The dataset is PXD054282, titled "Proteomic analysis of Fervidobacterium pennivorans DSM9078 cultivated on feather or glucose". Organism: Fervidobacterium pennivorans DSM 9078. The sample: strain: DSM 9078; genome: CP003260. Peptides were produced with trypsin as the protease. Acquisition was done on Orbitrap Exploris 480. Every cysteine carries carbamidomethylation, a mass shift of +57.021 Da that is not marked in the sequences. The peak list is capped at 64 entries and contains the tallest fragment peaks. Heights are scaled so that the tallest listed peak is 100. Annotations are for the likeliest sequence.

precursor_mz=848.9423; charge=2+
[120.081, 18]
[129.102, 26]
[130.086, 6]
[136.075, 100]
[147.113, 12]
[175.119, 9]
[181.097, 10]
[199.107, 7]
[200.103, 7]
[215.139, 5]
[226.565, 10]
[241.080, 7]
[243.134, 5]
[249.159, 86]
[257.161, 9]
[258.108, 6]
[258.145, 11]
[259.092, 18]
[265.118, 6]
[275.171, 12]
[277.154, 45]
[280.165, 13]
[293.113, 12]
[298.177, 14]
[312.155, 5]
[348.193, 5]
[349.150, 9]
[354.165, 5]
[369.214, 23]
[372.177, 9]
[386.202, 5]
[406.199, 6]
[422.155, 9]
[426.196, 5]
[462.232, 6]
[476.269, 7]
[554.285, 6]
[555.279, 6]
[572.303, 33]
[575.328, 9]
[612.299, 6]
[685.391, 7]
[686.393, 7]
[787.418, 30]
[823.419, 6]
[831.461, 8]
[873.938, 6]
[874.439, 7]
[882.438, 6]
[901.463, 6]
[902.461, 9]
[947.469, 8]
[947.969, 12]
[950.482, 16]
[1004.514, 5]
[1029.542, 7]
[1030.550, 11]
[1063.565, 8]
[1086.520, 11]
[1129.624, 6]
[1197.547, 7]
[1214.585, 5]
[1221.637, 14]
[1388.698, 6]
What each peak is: 129.102 (y1-H2O); 130.086 (y1-NH3); 136.075 (imm(Y)); 147.113 (y1); 200.103 (int AQ); 215.139 (int TL); 243.134 (int IE); 249.159 (a2); 277.154 (b2); 312.155 (int PDV); 348.193 (b3); 476.269 (y4); 554.285 (int PDVIE); 787.418 (y7); 950.482 (y8); 1063.565 (y9)
Possible identities:
1. YLAQGTLYPDVIESK (99%)
Elemental formula: C78H121N17O25; Calculated mass: 1695.8720 Da; Precursor error: -1.1 ppm; Backbone bonds with an ion: 7 of 14; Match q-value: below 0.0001; Protein: GMP synthase [glutamine-hydrolyzing] (guaA, H9UA61); Position in protein: 321-335; Organism: Fervidobacterium pennivorans; Termini: one end was not made by the enzyme